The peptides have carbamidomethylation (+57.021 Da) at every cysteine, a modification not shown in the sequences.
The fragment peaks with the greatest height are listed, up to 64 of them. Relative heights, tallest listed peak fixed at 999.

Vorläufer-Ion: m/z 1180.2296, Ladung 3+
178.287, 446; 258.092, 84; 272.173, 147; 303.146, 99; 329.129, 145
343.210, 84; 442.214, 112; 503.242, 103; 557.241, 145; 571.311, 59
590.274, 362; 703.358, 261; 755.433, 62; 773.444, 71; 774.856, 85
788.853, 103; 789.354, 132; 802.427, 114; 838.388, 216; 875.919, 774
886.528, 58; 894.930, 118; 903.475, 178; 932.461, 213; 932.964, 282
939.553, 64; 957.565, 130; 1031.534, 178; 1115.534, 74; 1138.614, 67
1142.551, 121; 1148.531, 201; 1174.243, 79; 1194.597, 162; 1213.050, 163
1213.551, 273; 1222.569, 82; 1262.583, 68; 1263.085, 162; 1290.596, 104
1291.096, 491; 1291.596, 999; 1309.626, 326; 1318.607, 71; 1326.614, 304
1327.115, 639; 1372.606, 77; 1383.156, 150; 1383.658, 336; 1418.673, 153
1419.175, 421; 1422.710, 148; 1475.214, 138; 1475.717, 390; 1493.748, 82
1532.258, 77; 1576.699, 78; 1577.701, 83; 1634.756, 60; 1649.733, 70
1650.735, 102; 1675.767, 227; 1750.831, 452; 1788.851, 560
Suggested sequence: VNLIGEHTDYN(+0.98)DGFVLPCAIDYQTVISCAPR
Reliability: 85%
Also possible: VN(+0.98)LIGEHTDYNDGFVLPCAIDYQTVISCAPR (10%)
Localization is not certain.
PTMs: deamidation on N11
Formula: C155H236N40O51S2
Mass error: +3.5 ppm
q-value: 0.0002
Taxon: Escherichia coli
Measured neutral mass: 3537.667 Da
What each peak is (top candidate):
- int. PC, 258.092
- y2, 272.173
- int. PCA, 329.129
- y3, 343.210
- int. LPCA, 442.214
- y4, 503.242
- int. PCAID, 557.241
- y5, 590.274
- y6, 703.358
- b14(2+), 788.853
- b14(2+) isotope, 789.354
- y7, 802.427
- b15(2+), 838.388
- y15(2+), 875.919
- b16(2+), 894.930
- y8, 903.475
- y16(2+), 932.461
- y16(2+) isotope, 932.964
- y9, 1031.534
- b20(2+), 1115.534
- b10, 1142.551
- y10, 1194.597
- y11, 1309.626
- b23(2+), 1318.607
- b12, 1372.606
- b25(2+), 1418.673
- b25(2+) isotope, 1419.175
- y12, 1422.710
- b26(2+), 1475.214
- b26(2+) isotope, 1475.717
- y13, 1493.748
- b14, 1576.699
- b14 isotope, 1577.701
- b15, 1675.767
- y15, 1750.831
- b16, 1788.851

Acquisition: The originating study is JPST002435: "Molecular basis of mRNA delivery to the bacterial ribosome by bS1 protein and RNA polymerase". The sample was obtained from Escherichia coli. Experimental condition: fraction: peptide SEC fraction 6. Protease used: trypsin. Peptides were fragmented with HCD and the spectra were recorded on Orbitrap Fusion Lumos.